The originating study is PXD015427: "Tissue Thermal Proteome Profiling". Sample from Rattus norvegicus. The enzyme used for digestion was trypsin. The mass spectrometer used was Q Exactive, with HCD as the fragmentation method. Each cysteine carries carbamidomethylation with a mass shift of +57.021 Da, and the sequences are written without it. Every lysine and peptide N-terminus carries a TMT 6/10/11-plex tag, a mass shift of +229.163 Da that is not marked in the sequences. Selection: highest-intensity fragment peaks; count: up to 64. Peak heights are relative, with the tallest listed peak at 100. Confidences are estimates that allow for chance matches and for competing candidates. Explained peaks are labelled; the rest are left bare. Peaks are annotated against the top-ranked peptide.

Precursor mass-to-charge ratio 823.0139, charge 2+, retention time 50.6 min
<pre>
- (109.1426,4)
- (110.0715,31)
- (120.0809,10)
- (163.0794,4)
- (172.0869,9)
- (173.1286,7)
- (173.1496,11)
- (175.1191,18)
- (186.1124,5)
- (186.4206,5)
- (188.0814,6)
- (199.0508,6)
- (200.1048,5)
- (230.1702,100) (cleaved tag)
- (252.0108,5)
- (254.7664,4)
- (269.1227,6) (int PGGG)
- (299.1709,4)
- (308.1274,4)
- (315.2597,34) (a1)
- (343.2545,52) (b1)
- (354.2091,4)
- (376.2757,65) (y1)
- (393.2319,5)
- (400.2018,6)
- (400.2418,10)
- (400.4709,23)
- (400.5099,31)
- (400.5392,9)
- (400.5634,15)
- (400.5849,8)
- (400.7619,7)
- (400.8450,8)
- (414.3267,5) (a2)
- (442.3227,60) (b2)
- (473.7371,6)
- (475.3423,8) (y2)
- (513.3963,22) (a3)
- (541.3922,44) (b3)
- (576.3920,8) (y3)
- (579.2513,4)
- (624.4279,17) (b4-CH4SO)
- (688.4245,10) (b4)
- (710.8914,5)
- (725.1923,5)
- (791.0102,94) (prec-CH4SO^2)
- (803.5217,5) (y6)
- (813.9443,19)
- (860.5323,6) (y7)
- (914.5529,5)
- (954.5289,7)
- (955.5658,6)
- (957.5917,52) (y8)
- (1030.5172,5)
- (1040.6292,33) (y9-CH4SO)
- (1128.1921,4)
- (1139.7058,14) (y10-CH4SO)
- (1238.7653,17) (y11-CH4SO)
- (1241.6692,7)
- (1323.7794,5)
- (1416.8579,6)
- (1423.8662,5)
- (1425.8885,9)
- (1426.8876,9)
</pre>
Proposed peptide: IVVM[Oxidation]PGGGITVK
How sure: very strong, 99%
Lower-ranked matches: none in contention
Molecular formula: C69[13C]8H135N15[15N]2O19S
Share of listed intensity explained: 64%
Bonds covered: 9 of 11
Organism: Rattus norvegicus
Residues whose order the peaks leave open: G7-I9